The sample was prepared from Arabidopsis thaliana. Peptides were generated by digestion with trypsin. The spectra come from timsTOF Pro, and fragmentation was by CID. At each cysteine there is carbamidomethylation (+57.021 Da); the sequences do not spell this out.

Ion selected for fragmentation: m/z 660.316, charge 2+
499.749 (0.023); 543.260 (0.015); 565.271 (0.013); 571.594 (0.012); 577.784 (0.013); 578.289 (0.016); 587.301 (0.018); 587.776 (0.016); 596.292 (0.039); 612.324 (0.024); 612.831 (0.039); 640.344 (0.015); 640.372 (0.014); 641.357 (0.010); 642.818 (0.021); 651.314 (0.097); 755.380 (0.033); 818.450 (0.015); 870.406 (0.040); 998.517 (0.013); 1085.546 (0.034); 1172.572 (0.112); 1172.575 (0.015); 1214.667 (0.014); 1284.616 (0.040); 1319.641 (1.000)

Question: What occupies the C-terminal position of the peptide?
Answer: The residue is lysine (K).

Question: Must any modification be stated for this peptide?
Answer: None to report.

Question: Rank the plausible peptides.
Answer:
1. FSSKDDRYSSK	99%

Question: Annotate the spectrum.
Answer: 499.749 is y8 2+ | 543.260 is y9 2+ | 565.271 is b5 | 577.784 is y10-H2O 2+ | 578.289 is y10-H2O 2+ isotope | 640.344 is y5 | 651.314 is precursor-H2O 2+ | 755.380 is y6 | 870.406 is y7 | 998.517 is y8 | 1085.546 is y9 | 1172.572 is y10 | 1319.641 is precursor

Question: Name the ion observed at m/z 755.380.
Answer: m/z 755.380 corresponds to y6, i.e. the last 6 residues (DRYSSK), charge 1+.

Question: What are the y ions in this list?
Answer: y5, y6, y7, y8, y9 and y10.

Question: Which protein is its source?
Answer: Glycine-rich RNA-binding protein RZ1A (RZ1A, Q9LIN3), residues 145 to 155; the same sequence is also encoded elsewhere (other genes: 1).